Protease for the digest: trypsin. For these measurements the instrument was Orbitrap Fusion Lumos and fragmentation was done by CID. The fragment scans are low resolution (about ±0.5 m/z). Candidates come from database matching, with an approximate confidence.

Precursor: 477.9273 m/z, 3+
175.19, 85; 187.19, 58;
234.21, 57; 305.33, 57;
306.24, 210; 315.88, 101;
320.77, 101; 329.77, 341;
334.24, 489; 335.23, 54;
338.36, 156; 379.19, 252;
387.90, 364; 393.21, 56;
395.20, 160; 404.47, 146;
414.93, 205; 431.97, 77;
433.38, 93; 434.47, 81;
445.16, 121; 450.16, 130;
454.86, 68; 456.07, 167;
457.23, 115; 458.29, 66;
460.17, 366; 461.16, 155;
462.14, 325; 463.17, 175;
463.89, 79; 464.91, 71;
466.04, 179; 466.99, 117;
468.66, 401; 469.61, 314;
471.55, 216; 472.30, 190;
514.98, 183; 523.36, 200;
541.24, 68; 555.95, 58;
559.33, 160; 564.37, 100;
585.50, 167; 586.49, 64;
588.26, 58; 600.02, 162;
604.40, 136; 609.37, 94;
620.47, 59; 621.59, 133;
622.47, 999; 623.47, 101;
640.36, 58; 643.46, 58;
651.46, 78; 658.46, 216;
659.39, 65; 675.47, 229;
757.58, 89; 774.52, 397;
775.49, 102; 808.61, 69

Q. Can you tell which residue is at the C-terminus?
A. The residue is lysine (K).

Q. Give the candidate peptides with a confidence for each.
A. TLENTVVAEAVASK (0.99)

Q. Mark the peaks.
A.
ion	m/z
y2+	234.21
y3+	305.33
y4+	404.47
y6+	604.40
y7+	675.47
y7++	338.36
y8+	774.52
y8++	387.90
y12++	609.37
b5+	559.33
b6+	658.46
b7+	757.58
b8++	414.93
b10++	514.98
b11++	564.37
b12++	600.02
b13++	643.46
b5-H2O+	541.24
b6-H2O+	640.36
a2+	187.19
parent-H2O+++	472.30
b6+ iso1	659.39
y8+ iso1	775.49